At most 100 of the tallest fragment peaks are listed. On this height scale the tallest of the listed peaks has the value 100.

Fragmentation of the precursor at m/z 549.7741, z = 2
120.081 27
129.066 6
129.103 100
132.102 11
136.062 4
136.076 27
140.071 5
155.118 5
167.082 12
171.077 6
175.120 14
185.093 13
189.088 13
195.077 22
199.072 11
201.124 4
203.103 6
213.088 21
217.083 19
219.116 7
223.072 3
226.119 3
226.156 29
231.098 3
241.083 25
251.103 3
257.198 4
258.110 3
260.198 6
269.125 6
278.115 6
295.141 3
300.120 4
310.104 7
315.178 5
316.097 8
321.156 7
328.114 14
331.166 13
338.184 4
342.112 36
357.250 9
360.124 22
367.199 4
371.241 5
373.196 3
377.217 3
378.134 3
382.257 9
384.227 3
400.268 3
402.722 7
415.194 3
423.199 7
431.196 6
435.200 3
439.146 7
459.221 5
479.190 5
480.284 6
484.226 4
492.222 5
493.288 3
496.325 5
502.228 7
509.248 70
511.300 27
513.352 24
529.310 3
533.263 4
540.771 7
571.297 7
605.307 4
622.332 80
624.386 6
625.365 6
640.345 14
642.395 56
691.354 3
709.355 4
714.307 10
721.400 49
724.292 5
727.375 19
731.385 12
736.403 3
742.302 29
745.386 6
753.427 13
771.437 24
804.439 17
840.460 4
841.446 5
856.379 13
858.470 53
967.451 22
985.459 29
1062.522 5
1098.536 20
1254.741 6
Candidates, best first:
1) [Gln->pyro-Glu]-QESEERPKL: confident, 99%
Modifications: cyclisation to pyroglutamate on the N-terminus | Chemical formula: C46H75N13O18 | Precursor error: -1.5 ppm | Intensity explained: 32% | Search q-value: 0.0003 | Protein match: Heat shock 70 kDa protein 4 (HSPA4, P34932) | Location: 690-698 | Order taken from the database: Q1-E2
Explained peaks:
mz,ion
132.10,y1
260.20,y2
357.25,y3
513.35,y4
642.40,y5
771.44,y6
858.47,y7
241.08,b2
328.11,b3
742.30,b6
967.45,b8
484.23,b8 2+
496.33,y4-NH3
624.39,y5-H2O
625.37,y5-NH3
753.43,y6-H2O
377.22,y6-H2O 2+
840.46,y7-H2O
841.45,y7-NH3
223.07,b2-H2O
310.10,b3-H2O
439.15,b4-H2O
724.29,b6-H2O
213.09,a2
300.12,a3
714.31,a6
540.77,prec-H2O 2+
382.26,int RPK
415.19,int EER
502.23,int SEER
511.30,int ERPK

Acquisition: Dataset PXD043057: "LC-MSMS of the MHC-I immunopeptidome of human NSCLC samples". The specimen is from Homo sapiens. Experimental condition: material: lung tumor tissue; clinical group: non-small cell lung carcinoma; extract: MHC class I immunoprecipitation (W6/32), eluted peptides. Protease digestion: not performed. Instrument = orbitrap.